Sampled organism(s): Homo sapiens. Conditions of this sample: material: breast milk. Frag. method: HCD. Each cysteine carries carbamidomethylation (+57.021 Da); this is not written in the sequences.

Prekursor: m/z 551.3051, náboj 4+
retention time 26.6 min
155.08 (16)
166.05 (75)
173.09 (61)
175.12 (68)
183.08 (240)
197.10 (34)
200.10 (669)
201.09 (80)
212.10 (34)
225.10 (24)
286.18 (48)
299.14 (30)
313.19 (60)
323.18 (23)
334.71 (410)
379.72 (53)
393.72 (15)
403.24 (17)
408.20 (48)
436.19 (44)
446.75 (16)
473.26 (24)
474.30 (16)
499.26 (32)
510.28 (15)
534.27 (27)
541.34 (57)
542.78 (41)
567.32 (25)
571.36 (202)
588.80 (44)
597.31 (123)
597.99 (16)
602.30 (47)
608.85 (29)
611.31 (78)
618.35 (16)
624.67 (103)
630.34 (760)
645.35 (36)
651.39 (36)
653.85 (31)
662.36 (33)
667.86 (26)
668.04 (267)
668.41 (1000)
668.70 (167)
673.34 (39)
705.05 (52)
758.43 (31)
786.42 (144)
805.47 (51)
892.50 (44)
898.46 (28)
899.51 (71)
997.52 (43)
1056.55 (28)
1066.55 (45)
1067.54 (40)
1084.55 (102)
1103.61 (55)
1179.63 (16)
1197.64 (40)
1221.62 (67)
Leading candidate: AQIPQRQYLPNSHPPTVVR as its M+1 isotope (90%)
Mods: none
From protein: Kappa-casein (CSN3, P07498)
Residues: 91-109
Neutral mass: 2201.191 Da (M+1 peak)
Annotation: 175.12: y1, 183.08: b2-NH3, 197.10: int(SH-CO), 200.10: b2, 212.10: int(PN), 225.10: int(SH), 286.18: y5++, 299.14: int(PNS), 313.19: b3, 334.71: y6++, 403.24: y7++, 436.19: int(PNSH), 446.75: y8++, 474.30: y4, 510.28: int(PQRQ), 571.36: y5, 597.99: y15+++, 608.85: y11++, 630.34: y16+++, 651.39: y6-NH3, 668.04: y17+++, 668.41: y6, 673.34: int(PQRQY), 786.42: int(PQRQYL), 805.47: y7, 892.50: y8, 1103.61: y10